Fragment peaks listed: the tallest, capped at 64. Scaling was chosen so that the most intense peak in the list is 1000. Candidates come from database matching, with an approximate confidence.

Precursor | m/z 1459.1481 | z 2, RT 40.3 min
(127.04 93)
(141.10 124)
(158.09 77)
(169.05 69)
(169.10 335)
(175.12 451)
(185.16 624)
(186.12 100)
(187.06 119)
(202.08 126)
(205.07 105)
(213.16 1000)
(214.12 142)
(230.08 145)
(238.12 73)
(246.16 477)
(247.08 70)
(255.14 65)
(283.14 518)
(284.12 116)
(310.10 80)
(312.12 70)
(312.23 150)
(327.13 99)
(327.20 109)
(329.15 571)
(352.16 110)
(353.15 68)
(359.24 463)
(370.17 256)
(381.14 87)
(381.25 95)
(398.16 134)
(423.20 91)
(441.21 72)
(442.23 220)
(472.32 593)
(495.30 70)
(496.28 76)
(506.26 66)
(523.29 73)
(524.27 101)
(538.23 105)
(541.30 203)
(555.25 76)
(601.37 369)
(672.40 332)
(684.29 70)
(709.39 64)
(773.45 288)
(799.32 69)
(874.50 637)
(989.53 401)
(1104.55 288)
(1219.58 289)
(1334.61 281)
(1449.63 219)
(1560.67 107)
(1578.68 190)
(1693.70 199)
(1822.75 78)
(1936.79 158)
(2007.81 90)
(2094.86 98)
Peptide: VLVNDPANSANEDEDDDDDTTAELLAR (0.99)
PTMs: none; Theoretical neutral mass: 2916.2745 Da; Mass error: +2.5 ppm; Matched intensity: 87%; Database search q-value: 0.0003; Order not shown by the fragments: V1-L2, N4-D5, P6-A7
Fragment assignments: y1 = 175.12 | y2 = 246.16 | y3 = 359.24 | y4 = 472.32 | y5 = 601.37 | y6 = 672.40 | y7 = 773.45 | y8 = 874.50 | y9 = 989.53 | y10 = 1104.55 | y11 = 1219.58 | y12 = 1334.61 | y13 = 1449.63 | y14 = 1578.68 | y15 = 1693.70 | y16 = 1822.75 | y17 = 1936.79 | y18 = 2007.81 | y19 = 2094.86 | b2 = 213.16 | b3 = 312.23 | b5 = 541.30 | b7 = 709.39 | y1-NH3 = 158.09 | y14-H2O = 1560.67 | b5-H2O = 523.29 | b5-NH3 = 524.27 | a2 = 185.16 | internal PA-CO = 141.10 | internal PA = 169.10 | internal VN-CO = 186.12 | internal NS = 202.08 | internal VN = 214.12 | internal ND = 230.08 | internal PAN = 283.14 | internal NDP = 327.13 | internal LVN = 327.20 | internal VND = 329.15 | internal PANS = 370.17 | internal NDPA = 398.16 | internal PANSA = 441.21 | internal LVND = 442.23 | internal PANSAN = 555.25

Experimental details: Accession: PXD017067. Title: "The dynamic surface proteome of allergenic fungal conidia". Sample details: organism: Alternaria alternata; material: resting conidia. The digestion used trypsin. Source instrument: Q Exactive.